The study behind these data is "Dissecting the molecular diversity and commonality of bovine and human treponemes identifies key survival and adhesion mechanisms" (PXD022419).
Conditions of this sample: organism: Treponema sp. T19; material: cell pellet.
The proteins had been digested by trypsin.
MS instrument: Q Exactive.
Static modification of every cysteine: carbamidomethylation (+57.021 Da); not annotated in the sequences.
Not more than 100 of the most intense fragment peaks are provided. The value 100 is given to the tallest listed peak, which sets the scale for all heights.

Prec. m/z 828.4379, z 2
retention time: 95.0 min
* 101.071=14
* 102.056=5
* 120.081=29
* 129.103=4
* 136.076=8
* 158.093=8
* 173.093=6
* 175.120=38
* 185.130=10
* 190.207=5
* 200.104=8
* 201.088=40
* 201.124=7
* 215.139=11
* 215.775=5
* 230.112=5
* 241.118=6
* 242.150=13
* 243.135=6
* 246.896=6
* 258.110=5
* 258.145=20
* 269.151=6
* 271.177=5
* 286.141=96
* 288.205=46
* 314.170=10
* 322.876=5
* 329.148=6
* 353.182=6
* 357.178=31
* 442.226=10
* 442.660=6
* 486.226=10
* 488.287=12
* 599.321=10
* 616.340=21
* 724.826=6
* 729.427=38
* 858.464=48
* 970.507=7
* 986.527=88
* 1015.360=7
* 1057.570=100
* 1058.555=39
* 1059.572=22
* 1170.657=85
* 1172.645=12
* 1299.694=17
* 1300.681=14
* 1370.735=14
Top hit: DGLAELAQEIQAELR, very strong
Elemental formula: C70H118N20O26 | Monoisotopic mass: 1654.8526 Da | Precursor error: +5.2 ppm | Cleavages seen: 11 of 14 | Protein match: Glycine--tRNA ligase (glyQS, A0AA87NR43) | Position in protein: 363-377 | Residues whose order the peaks leave open: D1-L3, A12-E13
Assignments: {"y1": 175.120, "y2": 288.205, "y4": 488.287, "y5": 616.340, "y6": 729.427, "y7": 858.464, "y8": 986.527, "y9": 1057.570, "y10": 1170.657, "y11": 1299.694, "y12": 1370.735, "b3": 286.141, "b4": 357.178, "b5": 486.226, "y1-NH3": 158.093, "y2-NH3": 271.177, "y5-NH3": 599.321, "a3": 258.145, "int AE-CO": 173.093, "int LA": 185.130, "int AQ": 200.104, "int AE": 201.088, "int EL-CO": 215.139, "int IQ": 242.150, "int EL": 243.135, "int QE": 258.110, "int LAE": 314.170, "int AQE": 329.148, "immonium Q": 101.071, "immonium E": 102.056}